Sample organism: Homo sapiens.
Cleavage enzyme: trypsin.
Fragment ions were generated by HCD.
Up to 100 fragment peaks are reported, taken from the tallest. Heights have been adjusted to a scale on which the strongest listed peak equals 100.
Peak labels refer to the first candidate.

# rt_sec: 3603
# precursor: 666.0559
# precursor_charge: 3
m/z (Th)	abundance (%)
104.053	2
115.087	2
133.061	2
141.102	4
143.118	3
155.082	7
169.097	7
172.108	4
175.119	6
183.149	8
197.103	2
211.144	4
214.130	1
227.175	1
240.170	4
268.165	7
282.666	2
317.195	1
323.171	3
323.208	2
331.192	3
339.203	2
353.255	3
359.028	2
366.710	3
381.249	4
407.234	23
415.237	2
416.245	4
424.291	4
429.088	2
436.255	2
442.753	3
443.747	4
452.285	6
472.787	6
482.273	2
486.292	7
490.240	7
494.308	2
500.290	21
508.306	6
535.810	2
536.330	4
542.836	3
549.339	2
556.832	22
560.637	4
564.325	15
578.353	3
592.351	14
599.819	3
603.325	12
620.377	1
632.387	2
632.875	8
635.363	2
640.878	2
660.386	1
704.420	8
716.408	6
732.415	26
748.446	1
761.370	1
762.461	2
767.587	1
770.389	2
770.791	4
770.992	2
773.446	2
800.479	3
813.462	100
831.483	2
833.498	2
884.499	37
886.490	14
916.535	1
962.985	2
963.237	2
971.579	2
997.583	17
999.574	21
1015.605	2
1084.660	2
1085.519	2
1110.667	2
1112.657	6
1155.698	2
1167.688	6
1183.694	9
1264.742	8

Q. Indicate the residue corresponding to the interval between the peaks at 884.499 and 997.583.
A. A difference of 113.084 is observed; it matches leucine or isoleucine (L/I), residue mass 113.084.

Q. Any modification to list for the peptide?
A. No, none.

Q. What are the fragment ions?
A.
y1 +R 175.119
y3 +WE 490.240
y4 +L 603.325
y5 +L 716.408
y6 +P 813.462
y6^2+ 407.234
y7 +A 884.499
y7^2+ 442.753
y8 +L 997.583
y9 +L 1110.667
y10 +G 1167.688
y11 +P 1264.742
y11^2+ 632.875
b2 +GR 214.130
b6 564.325
b6^2+ 282.666
b7^2+ +P 331.192
b8 +A 732.415
b8^2+ 366.710
b9^2+ +P 415.237
b10 +G 886.490
b10^2+ 443.747
b11 +L 999.574
b11^2+ 500.290
b12 +L 1112.657
b12^2+ 556.832
b13 +A 1183.694
b13^2+ 592.351
b14^2+ +P 640.878
b2-NH3 197.103
a6 536.330
a8 704.420
a11 971.579
a12 1084.660
a13 1155.698
PA-CO internal 141.102
PG internal 155.082
PA internal 169.097
PL-CO internal 183.149
PL internal 211.144
LL internal 227.175
VPA internal 268.165
PAPG internal 323.171
APGL internal 339.203
PGLL internal 381.249
PAPGL internal 436.255
PGLLA internal 452.285
PAPGLL internal 549.339

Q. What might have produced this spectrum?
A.
1) GRPGPVPAPGLLAPLLWER, probability 99%

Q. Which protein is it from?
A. D site-binding protein (DBP, Q10586), residues 89 to 107.

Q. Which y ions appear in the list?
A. y1, y3, y4, y5, y6, y7, y8, y9, y10 and y11.

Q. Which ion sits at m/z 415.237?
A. m/z 415.237 corresponds to b9^2+, i.e. the first 9 residues (GRPGPVPAP), charge 2+.

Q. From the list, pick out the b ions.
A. b2, b6, b7, b8, b9, b10, b11, b12, b13 and b14.